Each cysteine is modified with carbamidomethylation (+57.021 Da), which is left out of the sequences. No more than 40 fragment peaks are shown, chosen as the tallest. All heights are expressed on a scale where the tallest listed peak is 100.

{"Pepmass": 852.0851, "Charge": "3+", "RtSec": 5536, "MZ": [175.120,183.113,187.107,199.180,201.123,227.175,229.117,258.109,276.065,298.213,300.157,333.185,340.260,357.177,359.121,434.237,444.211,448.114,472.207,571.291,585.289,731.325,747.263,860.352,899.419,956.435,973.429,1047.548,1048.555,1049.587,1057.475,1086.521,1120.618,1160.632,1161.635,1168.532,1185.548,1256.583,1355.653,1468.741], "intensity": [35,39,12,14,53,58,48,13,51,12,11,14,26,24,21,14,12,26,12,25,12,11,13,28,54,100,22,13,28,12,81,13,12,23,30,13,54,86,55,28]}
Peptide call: LDCDGDAILLLVAQTGPACHTGTR
Probability: 0.99
Modifications: only the fixed ones
Formula: C106H176N32O37S2
Precursor error: +0.7 ppm
Share of listed intensity explained: 82%
Measured neutral mass: 2553.233 Da
Peak assignments: {"175.12": "y1", "199.18": "int IL-CO", "201.12": "a2", "227.18": "int IL", "229.12": "b2", "276.07": "int DC", "298.21": "int AIL", "300.16": "int DAI", "333.19": "y3", "340.26": "int ILL", "357.18": "int GDAI", "359.12": "int DGDA", "434.24": "y4", "448.11": "int DCDG", "571.29": "y5", "731.33": "y6", "747.26": "b7", "860.35": "b8", "899.42": "y8", "956.44": "y9", "973.43": "b9", "1057.48": "y10", "1086.52": "b10", "1168.53": "y11-NH3", "1185.55": "y11", "1256.58": "y12", "1355.65": "y13", "1468.74": "y14"}

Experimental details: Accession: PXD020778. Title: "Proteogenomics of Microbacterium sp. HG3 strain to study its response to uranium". Organism(s): Microbacterium sp. Enzymatic digestion was performed using trypsin. These spectra were measured on Q Exactive HF.